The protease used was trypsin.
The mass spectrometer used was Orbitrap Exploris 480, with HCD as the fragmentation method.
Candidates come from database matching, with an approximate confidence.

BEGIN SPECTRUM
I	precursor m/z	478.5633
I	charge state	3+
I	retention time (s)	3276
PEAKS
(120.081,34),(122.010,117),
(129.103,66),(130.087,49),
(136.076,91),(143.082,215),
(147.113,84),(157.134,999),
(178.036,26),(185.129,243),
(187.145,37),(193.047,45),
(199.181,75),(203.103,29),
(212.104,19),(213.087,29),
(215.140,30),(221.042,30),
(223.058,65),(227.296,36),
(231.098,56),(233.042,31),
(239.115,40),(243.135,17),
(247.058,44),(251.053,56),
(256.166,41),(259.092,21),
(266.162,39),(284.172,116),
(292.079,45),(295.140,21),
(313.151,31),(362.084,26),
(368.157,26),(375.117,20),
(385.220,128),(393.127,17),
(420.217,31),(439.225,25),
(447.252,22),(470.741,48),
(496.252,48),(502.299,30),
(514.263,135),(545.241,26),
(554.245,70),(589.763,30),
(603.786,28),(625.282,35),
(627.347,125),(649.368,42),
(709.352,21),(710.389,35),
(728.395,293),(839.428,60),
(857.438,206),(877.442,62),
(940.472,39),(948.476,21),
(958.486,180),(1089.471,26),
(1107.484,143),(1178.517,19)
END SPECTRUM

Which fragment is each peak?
{"147.113": "y1", "284.172": "y2", "385.220": "y3", "514.263": "y4", "627.347": "y5", "728.395": "y6", "857.438": "y7", "958.486": "y8", "1107.484": "y9", "554.245": "y9^2+", "1178.517": "y10", "589.763": "y10^2+", "625.282": "y11^2+", "185.129": "b2", "256.166": "b3", "129.103": "y1-H2O", "130.087": "y1-NH3", "266.162": "y2-H2O", "496.252": "y4-H2O", "710.389": "y6-H2O", "839.428": "y7-H2O", "420.217": "y7-H2O^2+", "940.472": "y8-H2O", "470.741": "y8-H2O^2+", "1089.471": "y9-H2O", "545.241": "y9-H2O^2+", "157.134": "a2", "143.082": "int. AA", "187.145": "int. TI-CO", "193.047": "int. AC[Methylthio]-CO", "203.103": "int. TE-CO", "213.087": "int. TE-H2O", "215.140": "int. TI", "221.042": "int. AC[Methylthio]", "223.058": "int. C[Methylthio]T-CO", "231.098": "int. TE", "233.042": "int. C[Methylthio]T-H2O", "239.115": "int. TH", "243.135": "int. IE", "251.053": "int. C[Methylthio]T", "292.079": "int. AAC[Methylthio]", "368.157": "int. ETH", "393.127": "int. AAC[Methylthio]T"}

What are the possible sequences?
AIAAC[Methylthio]TETIETHK
Match confidence: very strong

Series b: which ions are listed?
b2 and b3.